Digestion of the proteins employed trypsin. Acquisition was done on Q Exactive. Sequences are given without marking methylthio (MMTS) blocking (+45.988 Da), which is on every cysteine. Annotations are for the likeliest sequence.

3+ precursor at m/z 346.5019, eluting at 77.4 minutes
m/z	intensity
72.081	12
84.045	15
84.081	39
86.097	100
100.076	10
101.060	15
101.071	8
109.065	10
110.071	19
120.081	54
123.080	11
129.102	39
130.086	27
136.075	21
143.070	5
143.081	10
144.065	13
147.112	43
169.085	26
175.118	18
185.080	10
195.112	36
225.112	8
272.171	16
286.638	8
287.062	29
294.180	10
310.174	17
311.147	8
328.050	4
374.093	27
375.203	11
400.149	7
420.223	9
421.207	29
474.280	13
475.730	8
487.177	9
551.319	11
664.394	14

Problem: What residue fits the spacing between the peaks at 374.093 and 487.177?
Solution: A difference of 113.084 is observed; it matches leucine or isoleucine (L/I), residue mass 113.084.

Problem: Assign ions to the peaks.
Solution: Q-17 immonium 84.045; K-17 immonium 84.081; L/I immonium 86.097; Q immonium 101.071; H immonium 110.071; y1-18 129.102; y1-17 130.086; Y immonium 136.075; y1 147.112; internal-CH 287.062; y2 310.174; b3 374.093; y3-18 420.223; y3-17 421.207; y7^2+ 475.730; b4 487.177; y4 551.319; y5 664.394

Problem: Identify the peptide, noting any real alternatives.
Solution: SCHILQYK
Match probability: 0.99

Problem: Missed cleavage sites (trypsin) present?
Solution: No site was missed.

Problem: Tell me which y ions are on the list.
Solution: y1, y2, y4, y5 and y7.

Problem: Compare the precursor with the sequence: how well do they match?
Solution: The calculated value is m/z 346.5017, and the resulting error is +0.4 ppm.

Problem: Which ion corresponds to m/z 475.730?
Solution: It is y7^2+ at m/z 475.730: the last 7 residues (CHILQYK), charge 2+.